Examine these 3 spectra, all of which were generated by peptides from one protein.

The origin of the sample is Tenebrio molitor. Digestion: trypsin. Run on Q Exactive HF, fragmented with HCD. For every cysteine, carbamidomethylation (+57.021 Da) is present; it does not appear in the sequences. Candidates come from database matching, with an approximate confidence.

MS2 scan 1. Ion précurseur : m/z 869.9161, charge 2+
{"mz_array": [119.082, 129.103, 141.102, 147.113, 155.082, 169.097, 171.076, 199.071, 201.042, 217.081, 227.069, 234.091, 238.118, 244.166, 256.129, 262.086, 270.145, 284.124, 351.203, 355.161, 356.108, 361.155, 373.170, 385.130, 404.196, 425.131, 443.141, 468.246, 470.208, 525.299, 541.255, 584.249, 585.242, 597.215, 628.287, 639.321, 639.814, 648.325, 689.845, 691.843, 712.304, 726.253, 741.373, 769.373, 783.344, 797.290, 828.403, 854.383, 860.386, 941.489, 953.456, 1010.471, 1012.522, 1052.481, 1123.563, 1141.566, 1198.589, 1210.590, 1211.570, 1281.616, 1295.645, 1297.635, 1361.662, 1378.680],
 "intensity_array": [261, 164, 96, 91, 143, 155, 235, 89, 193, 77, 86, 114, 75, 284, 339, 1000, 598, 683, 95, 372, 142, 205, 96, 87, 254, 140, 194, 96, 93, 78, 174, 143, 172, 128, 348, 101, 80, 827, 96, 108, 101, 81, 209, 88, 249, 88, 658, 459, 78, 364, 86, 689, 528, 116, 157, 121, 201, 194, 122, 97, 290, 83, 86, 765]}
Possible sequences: {"TCVPASIGVAAQNCYK": 0.99}
Ions assigned: 129.10: y1-18; 147.11: y1; 234.09: a2; 238.12: internal PAS-18; 256.13: internal PAS; 262.09: b2; 361.16: b3; 470.21: y3; 584.25: y4; 689.85: y13^2; 712.30: y5; 783.34: y6; 854.38: y7; 953.46: y8; 1010.47: y9; 1123.56: y10; 1210.59: y11; 1281.62: y12; 1361.66: y13-17; 1378.68: y13

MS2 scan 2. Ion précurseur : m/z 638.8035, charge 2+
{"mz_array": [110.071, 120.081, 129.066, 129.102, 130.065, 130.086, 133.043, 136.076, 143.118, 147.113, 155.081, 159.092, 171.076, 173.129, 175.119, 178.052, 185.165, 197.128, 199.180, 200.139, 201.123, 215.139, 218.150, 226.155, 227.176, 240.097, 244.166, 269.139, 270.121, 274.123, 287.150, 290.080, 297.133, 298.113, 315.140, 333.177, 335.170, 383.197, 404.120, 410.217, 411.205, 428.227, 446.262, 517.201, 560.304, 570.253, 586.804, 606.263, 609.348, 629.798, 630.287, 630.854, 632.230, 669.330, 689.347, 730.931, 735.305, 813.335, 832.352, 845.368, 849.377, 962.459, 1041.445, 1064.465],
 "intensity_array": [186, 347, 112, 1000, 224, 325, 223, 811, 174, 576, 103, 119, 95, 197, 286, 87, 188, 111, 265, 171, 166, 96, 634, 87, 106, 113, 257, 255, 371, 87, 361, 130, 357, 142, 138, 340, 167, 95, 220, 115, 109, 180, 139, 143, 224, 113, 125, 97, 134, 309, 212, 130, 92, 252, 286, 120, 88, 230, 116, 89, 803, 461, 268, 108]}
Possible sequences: {"QWICENIDAK": 0.99}
Ions assigned: 129.10: y1-18; 130.09: y1-17; 133.04: C(cam) immonium; 147.11: y1; 159.09: W immonium; 200.14: y2-18; 201.12: y2-17; 218.15: y2; 274.12: internal IC; 287.15: a2; 290.08: internal CE; 297.13: b2-18; 333.18: y3; 410.22: b3-18; 411.21: b3-17; 428.23: b3; 446.26: y4; 560.30: y5; 570.25: b4-18; 629.80: parent-18^2; 630.29: parent-17^2; 689.35: y6; 813.34: b6-18; 832.35: y7-17; 849.38: y7; 962.46: y8; 1041.45: b8-18

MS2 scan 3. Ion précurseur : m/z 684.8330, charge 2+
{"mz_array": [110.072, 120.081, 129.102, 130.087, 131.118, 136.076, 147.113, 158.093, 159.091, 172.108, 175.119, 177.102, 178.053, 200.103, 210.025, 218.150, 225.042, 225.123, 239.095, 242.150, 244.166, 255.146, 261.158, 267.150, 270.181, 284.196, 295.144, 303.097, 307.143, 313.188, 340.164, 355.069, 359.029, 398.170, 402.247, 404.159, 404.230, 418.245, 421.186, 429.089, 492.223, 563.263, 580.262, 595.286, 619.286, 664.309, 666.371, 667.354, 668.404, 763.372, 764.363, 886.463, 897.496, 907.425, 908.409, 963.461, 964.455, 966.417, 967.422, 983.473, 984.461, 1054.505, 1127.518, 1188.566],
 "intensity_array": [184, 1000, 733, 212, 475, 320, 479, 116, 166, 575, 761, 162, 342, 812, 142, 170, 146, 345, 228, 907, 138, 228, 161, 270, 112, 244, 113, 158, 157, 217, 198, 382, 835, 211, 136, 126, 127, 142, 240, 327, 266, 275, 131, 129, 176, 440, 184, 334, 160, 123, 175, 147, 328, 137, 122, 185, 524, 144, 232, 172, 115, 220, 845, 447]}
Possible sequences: {"IQYGGSVTAANCK": 0.99}
Ions assigned: 129.10: y1-18; 130.09: y1-17; 136.08: Y immonium; 147.11: y1; 225.12: b2-17; 242.15: b2; 307.14: y2; 404.16: y3-17; 421.19: y3; 492.22: y4; 563.26: y5; 619.29: y12-18^2; 664.31: y6; 763.37: y7; 907.43: y9; 964.46: y10; 1127.52: y11

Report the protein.
Triosephosphate isomerase (tpi, Q8MPF2).

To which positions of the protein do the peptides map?
TCVPASIGVAAQNCYK (52-67), QWICENIDAK (189-198), IQYGGSVTAANCK (205-217).

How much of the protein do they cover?
16% of the sequence (39 out of 247 residues).